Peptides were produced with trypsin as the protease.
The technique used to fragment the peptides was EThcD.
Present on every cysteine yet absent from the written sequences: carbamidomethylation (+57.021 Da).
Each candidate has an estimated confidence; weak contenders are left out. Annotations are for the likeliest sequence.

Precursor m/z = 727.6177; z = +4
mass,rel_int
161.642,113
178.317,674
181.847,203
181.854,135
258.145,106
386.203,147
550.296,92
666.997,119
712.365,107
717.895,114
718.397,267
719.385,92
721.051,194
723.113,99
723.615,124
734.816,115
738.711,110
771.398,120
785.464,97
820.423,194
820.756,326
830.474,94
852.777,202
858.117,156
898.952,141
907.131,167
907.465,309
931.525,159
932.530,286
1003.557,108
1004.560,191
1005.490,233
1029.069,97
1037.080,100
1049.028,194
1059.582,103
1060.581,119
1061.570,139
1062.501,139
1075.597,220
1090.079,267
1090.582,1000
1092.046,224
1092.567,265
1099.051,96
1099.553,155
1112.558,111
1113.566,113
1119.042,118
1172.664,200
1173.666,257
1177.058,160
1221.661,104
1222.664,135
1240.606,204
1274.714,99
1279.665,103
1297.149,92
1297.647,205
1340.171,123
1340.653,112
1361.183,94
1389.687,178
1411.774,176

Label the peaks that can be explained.
666.997 = y18+++, 771.398 = y21+++, 820.423 = y22+++, 858.117 = y23+++, 785.464 = z7+, 550.296 = z10++, 898.952 = z16++, 1099.051 = z20++, 852.777 = z23+++, 907.131 = z24+++, 712.365 = c6+, 1112.558 = c10+, 1340.653 = c12+, 1062.501 = c19++, 1119.042 = c20++, 1240.606 = c22++, 1297.149 = c23++, 1361.183 = c24++, 1389.687 = c25++, 723.113 = precursor-H2O++++, 820.756 = y22+++ isotope, 907.465 = z24+++ isotope, 1099.553 = z20++ isotope, 1113.566 = c10+ isotope, 1297.647 = c23++ isotope

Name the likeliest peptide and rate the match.
DGYLFVTLGENNDRPTAQDLDKLQGK, probability 0.99